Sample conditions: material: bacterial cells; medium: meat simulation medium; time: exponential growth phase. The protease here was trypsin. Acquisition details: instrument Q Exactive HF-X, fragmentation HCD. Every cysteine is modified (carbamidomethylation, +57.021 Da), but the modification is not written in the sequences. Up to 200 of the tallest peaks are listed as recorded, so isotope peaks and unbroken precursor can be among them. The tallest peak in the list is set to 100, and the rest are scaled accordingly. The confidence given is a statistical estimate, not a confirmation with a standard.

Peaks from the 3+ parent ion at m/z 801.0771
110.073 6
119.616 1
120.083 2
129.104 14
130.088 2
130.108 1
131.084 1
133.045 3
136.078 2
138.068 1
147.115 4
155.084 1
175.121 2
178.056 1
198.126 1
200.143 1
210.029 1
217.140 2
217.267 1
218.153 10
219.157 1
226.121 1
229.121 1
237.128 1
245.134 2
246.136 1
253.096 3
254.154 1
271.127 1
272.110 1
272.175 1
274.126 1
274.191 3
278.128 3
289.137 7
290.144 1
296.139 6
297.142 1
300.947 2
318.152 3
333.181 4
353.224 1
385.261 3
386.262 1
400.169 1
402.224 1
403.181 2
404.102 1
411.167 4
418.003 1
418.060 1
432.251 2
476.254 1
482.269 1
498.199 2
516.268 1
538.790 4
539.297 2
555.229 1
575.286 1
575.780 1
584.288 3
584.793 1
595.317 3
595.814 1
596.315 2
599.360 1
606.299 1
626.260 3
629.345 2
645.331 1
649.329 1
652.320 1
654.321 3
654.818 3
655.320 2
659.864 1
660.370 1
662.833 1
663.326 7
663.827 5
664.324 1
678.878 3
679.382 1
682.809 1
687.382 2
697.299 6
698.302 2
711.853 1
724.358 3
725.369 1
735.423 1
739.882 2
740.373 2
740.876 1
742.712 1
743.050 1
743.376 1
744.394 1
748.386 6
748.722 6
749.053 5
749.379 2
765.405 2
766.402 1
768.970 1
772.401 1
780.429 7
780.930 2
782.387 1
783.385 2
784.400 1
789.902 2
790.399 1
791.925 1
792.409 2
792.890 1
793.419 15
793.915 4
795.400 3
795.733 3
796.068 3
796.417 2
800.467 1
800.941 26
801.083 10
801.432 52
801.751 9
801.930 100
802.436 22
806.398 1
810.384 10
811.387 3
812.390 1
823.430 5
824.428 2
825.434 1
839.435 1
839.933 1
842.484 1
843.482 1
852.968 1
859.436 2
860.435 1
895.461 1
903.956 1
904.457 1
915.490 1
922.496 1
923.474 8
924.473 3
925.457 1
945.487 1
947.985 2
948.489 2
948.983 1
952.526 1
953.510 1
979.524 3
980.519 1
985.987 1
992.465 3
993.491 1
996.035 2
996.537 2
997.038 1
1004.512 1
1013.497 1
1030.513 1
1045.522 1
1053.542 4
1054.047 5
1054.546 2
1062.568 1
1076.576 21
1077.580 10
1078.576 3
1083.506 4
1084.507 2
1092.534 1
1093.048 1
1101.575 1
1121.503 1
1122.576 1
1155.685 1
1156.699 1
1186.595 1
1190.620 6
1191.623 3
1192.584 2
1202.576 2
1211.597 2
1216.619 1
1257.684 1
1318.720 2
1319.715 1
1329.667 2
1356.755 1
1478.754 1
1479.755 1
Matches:
  SAHDSGAALICKNPGVVEYVDAK	99%
Share of listed intensity explained: 44%
Bond coverage: 21 of 22
Protein's organism: Carnobacterium divergens
Observed mass: 2400.209 Da
Order not shown by the fragments: S1-A2
Annotated peaks: 110.07: Imm-H, 129.10: y1-H2O, 130.09: y1-NH3, 130.11: y1-H2O 13C, 131.08: a2, 133.05: Imm-C(cam), 136.08: Imm-Y, 147.12: y1, 155.08: int. PG, 200.14: y2-H2O, 218.15: y2, 219.16: y2 13C, 229.12: int. VE, 253.10: int. HD, 254.15: int. PGV, 274.13: int. IC, 278.13: b3-H2O, 289.14: int. CK, 296.14: b3, 297.14: b3 13C, 333.18: y3, 353.22: int. PGVV, 402.22: int. ICK, 403.18: int. CKN, 411.17: b4, 432.25: y4, 482.27: int. PGVVE, 498.20: b5, 516.27: int. ICKN, 538.79: y10^2, 555.23: b6, 595.32: y5, 596.32: y5 13C, 606.30: b12^2, 626.26: b7, 645.33: int. PGVVEY, 654.32: b13-H2O^2, 654.82: b13-NH3^2, 655.32: b13-NH3^2 13C, 659.86: y12^2, 660.37: y12^2 13C, 663.33: b13^2, 663.83: b13^2 13C, 664.32: b13^2 13C2, 697.30: b8, 698.30: b8 13C, 711.85: b14^2, 724.36: y6, 739.88: y13^2, 740.37: b15^2, 740.88: b15^2 13C, 748.39: y21^3, 748.72: y21^3 13C, 749.05: y21^3 13C2, 782.39: a9, 789.90: b16^2, 790.40: b16^2 13C, 795.40: prec-NH3^3, 795.73: prec-NH3^3 13C, 796.07: prec-NH3^3 13C2, 796.42: y14^2, 806.40: y7-NH3, 810.38: b9, 811.39: b9 13C, 812.39: b9 13C2, 823.43: y7, 824.43: y7 13C, 825.43: y7 13C2, 839.44: b17^2, 839.93: b17^2 13C, 852.97: y15^2, 903.96: b18^2, 904.46: b18^2 13C, 915.49: y17-NH3^2, 922.50: y8, 923.47: b10, 924.47: b10 13C, 952.53: y18^2, 979.52: y9, 980.52: y9 13C, 996.04: y19^2, 996.54: y19^2 13C, 997.04: y19^2 13C2, 1053.54: y20^2, 1054.05: y20^2 13C, 1054.55: y20^2 13C2, 1076.58: y10, 1077.58: y10 13C, 1078.58: y10 13C2, 1083.51: b11, 1084.51: b11 13C, 1092.53: b21^2, 1190.62: y11, 1191.62: y11 13C, 1211.60: b12, 1318.72: y12, 1319.72: y12 13C, 1478.75: y13, 1479.76: y13 13C